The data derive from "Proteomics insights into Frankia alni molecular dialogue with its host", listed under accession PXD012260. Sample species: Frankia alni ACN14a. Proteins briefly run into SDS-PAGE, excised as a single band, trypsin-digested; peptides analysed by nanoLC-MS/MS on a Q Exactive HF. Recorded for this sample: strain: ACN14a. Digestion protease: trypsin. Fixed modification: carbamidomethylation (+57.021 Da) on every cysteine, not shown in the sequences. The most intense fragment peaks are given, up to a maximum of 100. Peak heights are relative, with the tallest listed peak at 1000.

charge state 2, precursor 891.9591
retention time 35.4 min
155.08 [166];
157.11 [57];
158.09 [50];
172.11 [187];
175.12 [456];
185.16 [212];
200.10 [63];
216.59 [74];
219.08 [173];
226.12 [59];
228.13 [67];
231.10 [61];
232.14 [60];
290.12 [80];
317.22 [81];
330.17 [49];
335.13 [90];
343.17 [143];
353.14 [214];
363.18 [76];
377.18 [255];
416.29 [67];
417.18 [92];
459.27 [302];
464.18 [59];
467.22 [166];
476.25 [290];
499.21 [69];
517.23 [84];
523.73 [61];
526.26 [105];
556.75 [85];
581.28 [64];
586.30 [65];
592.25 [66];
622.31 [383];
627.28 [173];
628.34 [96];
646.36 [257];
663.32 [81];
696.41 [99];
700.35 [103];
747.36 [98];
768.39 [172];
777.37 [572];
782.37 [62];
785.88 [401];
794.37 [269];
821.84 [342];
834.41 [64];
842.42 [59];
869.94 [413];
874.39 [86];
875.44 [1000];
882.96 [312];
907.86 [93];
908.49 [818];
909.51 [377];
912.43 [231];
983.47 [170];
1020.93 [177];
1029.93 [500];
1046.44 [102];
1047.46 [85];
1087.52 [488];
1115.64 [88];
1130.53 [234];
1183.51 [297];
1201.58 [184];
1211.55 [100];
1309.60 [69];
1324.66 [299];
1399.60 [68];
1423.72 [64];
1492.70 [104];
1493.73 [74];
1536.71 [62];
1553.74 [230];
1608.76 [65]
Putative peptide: VLPTERPDTWEVQGR
Probability correct: 0.99
Modifications: none | Matched intensity: 44% | Bond coverage: 9 of 14 | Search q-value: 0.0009 | Protein match: Large ribosomal subunit assembly factor BipA (typA, Q0RCR8) | Taxon: Frankia alni | Neutral mass: 1781.904 Da | Order not fixed by the main ion series: P3-E5, P7-D8, T9-E11
Peak annotations: y(7) 875.44, b(8) 908.49, y(13)-NH3²⁺ 777.37, y(9) 1087.52, y(1) 175.12, y(13)²⁺ 785.88, y(10)²⁺ 622.31, prec-H2O²⁺ 882.96, y(4) 459.27, b(11) 1324.66, y(13)-NH3 1553.74, a(2) 185.16, y(3)-NH3 343.17, b(6) 696.41, internal TWE 417.18, internal VQ 228.13, b(12) 1423.72, internal TE 231.10, y(2) 232.14, y(14)²⁺ 842.42, y(1)-H2O 157.11, y(1)-NH3 158.09